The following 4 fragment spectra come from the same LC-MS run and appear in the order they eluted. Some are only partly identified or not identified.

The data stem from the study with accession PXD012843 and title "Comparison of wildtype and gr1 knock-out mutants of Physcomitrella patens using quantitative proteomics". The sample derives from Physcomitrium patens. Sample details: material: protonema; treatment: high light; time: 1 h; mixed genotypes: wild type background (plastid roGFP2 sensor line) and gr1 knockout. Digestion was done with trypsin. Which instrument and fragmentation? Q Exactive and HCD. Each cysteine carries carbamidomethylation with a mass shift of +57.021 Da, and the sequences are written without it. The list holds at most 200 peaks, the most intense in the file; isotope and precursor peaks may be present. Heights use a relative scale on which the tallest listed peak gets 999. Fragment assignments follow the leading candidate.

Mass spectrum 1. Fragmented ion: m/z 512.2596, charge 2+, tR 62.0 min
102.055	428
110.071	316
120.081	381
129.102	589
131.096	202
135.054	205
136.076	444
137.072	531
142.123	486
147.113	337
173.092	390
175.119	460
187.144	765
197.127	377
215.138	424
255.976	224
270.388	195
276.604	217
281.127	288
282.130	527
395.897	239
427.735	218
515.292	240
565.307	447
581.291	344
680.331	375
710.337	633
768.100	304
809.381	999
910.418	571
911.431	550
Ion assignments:
ion	m/z
imm. E	102.055
imm. Y	136.076
y1	175.119
a2	187.144
b2-H2O	197.127
b2	215.138
y4	565.307
y5	680.331
y6	809.381
y7	910.418
Top hit: ITEDYQVR, probability 0.95
Mods: none | Explained intensity: 42% | From protein: Acyl-coenzyme A oxidase (LOC112290726, A9RZ70) | Location: 181-188 | Precursor neutral mass: 1022.505 Da

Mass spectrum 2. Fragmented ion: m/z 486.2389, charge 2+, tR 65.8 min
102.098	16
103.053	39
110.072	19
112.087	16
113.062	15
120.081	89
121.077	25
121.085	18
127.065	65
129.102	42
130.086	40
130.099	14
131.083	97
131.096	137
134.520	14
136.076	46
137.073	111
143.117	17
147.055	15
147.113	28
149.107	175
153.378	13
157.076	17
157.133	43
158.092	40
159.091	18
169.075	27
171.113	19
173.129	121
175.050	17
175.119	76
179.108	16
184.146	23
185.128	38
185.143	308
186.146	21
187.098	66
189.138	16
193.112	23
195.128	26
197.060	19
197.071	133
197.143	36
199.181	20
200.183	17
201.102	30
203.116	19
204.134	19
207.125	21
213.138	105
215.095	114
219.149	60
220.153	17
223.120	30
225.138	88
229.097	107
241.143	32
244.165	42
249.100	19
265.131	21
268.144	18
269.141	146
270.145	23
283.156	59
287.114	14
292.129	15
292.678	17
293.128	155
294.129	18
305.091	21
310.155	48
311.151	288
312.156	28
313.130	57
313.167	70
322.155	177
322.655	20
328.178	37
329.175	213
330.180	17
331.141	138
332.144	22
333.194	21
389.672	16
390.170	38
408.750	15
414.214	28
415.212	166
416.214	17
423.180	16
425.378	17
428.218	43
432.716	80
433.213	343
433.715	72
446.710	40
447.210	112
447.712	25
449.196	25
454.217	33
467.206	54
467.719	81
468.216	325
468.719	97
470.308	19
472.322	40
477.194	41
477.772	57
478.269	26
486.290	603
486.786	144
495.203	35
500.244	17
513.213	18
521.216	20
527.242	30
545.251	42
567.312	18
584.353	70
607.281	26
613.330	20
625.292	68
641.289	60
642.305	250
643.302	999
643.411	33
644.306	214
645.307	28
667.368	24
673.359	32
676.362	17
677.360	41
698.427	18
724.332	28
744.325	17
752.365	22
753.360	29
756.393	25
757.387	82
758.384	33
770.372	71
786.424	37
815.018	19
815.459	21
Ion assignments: no assignments
Top hit: unidentified
Precursor neutral mass: 970.463 Da

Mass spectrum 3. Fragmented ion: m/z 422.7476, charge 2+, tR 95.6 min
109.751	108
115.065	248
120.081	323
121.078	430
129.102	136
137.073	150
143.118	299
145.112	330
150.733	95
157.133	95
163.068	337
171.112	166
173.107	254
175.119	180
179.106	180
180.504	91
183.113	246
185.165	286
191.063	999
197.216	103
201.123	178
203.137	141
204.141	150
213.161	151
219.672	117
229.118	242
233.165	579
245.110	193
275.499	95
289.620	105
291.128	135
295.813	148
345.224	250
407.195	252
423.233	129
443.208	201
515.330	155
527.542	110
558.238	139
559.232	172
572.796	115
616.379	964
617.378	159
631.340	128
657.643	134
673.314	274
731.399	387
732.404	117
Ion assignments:
ion	m/z
y1	175.119
a2	201.123
b2	229.118
y3	345.224
y5	515.330
y6	616.379
y6 isotope	617.378
y7	731.399
y7 isotope	732.404
Top hit: LDTGLGLR, probability 0.85 / none of these, probability 0.15
Mods: none | Explained intensity: 24% | Precursor neutral mass: 843.481 Da

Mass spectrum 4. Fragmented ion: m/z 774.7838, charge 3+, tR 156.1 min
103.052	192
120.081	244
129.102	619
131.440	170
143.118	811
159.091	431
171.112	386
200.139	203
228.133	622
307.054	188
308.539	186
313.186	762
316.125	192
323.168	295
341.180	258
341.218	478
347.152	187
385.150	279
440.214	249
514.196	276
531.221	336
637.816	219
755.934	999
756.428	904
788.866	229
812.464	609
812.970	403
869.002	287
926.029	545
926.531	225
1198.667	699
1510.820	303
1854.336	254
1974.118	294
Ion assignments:
ion	m/z
y1-H2O	129.102
a2	143.118
b2	171.112
int IN-CO	200.139
int IN	228.133
int PSK	313.186
b4-H2O	341.180
int INI	341.218
y14^2	755.934
y15^2	812.464
y15^2 isotope	812.970
y16^2	869.002
y17^2	926.029
y17^2 isotope	926.531
y11	1198.667
y14	1510.820
Top hit: GISTINILPSKPGVNESIELLK, probability 0.90
Mods: none | Explained intensity: 62% | From protein: Alcohol dehydrogenase-like C-terminal domain-containing protein (LOC112294632, A9RSM1) | Location: 68-89 | Precursor neutral mass: 2321.330 Da